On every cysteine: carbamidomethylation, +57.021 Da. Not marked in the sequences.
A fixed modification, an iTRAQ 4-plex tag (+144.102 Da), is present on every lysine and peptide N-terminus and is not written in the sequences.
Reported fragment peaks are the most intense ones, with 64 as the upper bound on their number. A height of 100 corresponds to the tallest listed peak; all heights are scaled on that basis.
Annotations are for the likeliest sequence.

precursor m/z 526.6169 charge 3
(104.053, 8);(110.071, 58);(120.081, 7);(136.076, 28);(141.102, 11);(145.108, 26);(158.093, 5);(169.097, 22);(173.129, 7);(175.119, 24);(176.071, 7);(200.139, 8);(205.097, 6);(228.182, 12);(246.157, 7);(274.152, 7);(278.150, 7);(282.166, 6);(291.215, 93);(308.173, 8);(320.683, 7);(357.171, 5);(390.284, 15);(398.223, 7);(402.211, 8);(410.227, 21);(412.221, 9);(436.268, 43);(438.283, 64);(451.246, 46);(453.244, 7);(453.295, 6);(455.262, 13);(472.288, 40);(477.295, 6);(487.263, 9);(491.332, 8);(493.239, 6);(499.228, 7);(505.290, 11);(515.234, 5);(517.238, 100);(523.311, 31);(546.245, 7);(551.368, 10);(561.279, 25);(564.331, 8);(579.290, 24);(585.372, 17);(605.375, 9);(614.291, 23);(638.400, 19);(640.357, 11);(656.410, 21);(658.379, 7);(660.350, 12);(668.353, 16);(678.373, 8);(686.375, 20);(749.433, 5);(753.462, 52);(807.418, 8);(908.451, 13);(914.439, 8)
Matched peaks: y1+ at 291.215 | y2+ at 438.283 | y3+ at 551.368 | y4+ at 638.400 | b1+ at 274.152 | b2+ at 402.211 | b3+ at 517.238 | b4+ at 614.291 | y5-NH3+ at 749.433 | b3-H2O+ at 499.228 | a1+ at 246.157 | imm(F) at 120.081 | whole tag at 145.108
Proposed peptides: {"EQDPPTQSIFK": "99%"}
Modified residues: only the fixed ones | Formula: C65[13C]6H112N16[15N]2O22 | Monoisotopic mass: 1576.8341 Da | Precursor error: -3.3 ppm | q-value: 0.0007 | Organism: Mus musculus | Measured neutral mass: 1576.829 Da | Stretches of unproven order: P5-Q7

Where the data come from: The origin of the sample is Mus musculus. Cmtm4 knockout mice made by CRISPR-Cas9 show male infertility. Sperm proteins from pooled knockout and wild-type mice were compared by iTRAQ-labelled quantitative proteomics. Sample conditions: material: sperm; itraq mix: Cmtm4 knockout and wild type. Peptides were produced with trypsin as the protease. Instrument for these spectra: Q Exactive.